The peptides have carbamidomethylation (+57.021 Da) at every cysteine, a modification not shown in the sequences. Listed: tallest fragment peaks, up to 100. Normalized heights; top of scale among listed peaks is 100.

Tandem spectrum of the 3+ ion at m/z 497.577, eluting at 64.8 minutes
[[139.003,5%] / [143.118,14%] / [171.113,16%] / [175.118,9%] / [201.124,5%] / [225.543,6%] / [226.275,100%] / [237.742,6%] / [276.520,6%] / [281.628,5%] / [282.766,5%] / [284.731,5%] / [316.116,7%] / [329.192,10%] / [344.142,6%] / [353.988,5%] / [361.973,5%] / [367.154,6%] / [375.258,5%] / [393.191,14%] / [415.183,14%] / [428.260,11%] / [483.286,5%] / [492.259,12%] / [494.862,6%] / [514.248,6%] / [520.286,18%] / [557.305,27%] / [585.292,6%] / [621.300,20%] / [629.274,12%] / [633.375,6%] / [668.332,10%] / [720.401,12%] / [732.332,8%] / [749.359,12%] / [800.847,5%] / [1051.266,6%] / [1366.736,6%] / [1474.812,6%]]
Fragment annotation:
557.305: y5-CH4SO
621.300: y5
171.113: b2
415.183: b4
393.191: y3
143.118: a2
629.274: b6
749.359: y6
492.259: y4
428.260: y4-CH4SO
329.192: y3-CH4SO
175.118: y1
732.332: y6-NH3
316.116: int. AED
344.142: int. EDV
514.248: b5
Candidate sequences:
1) VAEDVDLQEVAM(ox)R, probability 99%
Modified residues: oxidation on M12; Source protein: AAA+ ATPase domain-containing protein (CHLRE_17g720050v5, A8J6C7); Location: 404-416; Observed mass: 1489.709 Da; Residues the ladder does not order: V1-A2, E3-D4, A11-M12

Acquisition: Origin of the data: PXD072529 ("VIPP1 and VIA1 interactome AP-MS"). Organisms in this study: Synechocystis sp. PCC 6803 and Chlamydomonas reinhardtii. Conditions of this sample: extract: co-immunoprecipitation eluate, in-gel trypsin digest. Cleaved with trypsin. Fragmentation type: HCD.